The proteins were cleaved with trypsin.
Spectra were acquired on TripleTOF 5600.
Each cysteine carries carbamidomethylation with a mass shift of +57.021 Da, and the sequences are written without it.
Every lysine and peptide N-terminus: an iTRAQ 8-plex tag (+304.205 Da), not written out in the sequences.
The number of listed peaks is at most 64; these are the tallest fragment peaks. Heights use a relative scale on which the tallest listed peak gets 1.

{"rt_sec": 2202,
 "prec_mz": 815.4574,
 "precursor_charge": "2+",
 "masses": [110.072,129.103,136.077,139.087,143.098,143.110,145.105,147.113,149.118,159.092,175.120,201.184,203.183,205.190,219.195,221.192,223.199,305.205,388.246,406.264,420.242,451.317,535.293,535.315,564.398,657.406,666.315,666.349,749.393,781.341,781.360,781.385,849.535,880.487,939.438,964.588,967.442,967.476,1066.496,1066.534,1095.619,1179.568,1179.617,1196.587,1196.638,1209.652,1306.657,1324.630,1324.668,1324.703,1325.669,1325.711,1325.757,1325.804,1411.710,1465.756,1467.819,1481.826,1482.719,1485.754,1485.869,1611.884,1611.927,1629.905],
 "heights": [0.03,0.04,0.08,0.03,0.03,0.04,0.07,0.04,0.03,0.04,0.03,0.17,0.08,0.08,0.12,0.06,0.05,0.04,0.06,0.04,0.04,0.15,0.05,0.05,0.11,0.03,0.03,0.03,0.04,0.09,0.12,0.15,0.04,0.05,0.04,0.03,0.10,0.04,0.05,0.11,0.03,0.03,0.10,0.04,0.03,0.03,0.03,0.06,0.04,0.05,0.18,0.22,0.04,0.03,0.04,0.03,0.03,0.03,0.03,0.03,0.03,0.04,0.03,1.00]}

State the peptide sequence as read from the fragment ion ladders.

Precursor m/z 815.4574, charge 2+, neutral mass 1628.900 Da.

Reading the y ions from the C-terminus, with water plus a proton (19.018) as the start:
y1 451.317: +432.299 = K(+304.21)
y2 564.398: +113.081 = L/I
y4 849.535: +285.137 = maybe E + R, or V + W; order not shown
y6 1095.619: +246.084 = maybe D + M, or M(+15.99) + V; order not shown
Subtracting the last y ion from MH+: 534.29 = maybe E + T, after taking off the terminal +304.21; order not shown

Take a proton (1.007) as the start and read the b series from the N-terminus:
b1 406.264: +405.257 = T with the terminal +304.21
b2 535.293: +129.029 = E
b3 666.349: +131.056 = M
b4 781.360: +115.011 = D
b5 967.442: +186.082 = W
Going from the last b ion to the whole peptide (MH+ minus water): 644.45 = residues not identified by this step

Given the precursor mass, the b ion at 967.442 and the y ion at 564.398 break bonds that are 99.07 apart: V

The matched sequence, TEMDWVLK, has a theoretical mass of 1628.906 Da. Telling L from I takes more than these masses.

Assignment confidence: 99%
Explained peaks: 159.092 imm. W; 406.264 b1; 451.317 y1; 535.293 b2; 564.398 y2; 666.349 b3; 781.360 b4; 849.535 y4; 964.588 y5; 967.442 b5; 1066.534 b6; 1095.619 y6; 1179.617 b7; 1629.905 parent